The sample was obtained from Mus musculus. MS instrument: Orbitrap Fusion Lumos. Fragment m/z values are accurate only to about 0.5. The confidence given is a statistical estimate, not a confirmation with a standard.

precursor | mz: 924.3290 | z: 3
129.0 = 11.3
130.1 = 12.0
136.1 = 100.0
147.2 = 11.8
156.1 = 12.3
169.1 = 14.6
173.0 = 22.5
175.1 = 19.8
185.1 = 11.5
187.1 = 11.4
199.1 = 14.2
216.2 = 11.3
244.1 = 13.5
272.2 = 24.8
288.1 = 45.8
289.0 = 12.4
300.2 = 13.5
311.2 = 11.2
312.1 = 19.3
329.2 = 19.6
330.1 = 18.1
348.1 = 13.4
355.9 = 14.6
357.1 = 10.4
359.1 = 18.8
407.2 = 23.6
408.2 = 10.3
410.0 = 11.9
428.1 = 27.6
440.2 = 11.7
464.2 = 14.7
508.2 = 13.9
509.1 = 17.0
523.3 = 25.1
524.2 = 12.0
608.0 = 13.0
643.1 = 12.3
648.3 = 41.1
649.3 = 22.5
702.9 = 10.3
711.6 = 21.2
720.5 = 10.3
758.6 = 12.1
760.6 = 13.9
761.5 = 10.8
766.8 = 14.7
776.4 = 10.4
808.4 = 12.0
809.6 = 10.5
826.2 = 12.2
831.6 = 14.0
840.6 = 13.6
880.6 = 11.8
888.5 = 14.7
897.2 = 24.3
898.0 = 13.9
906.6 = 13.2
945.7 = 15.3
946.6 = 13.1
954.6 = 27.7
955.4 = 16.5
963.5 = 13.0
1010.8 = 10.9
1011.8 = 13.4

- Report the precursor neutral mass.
  Take the m/z, subtract 1.00728, multiply what remains by 3, and you get 2769.965 Da.

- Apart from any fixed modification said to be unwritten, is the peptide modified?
  Yes, it bears phosphorylation on S10, phosphorylation on S11, phosphorylation on S12 and phosphorylation on S13.

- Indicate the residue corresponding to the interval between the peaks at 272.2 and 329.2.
  The step is 57.0; glycine (G) has residue mass 57.0 and matches it.

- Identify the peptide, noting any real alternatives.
  DGDALDLEES(ph)S(ph)S(ph)S(ph)EHAERPPGPR (high, 99%)

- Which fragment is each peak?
  b3 (288.1) | y5 (523.3) | y2 (272.2) | b2 (173.0) | y1 (175.1) | y3 (329.2) | b4 (359.1) | y7 (808.4) | y8(2+) (440.2) | y3-18 (311.2)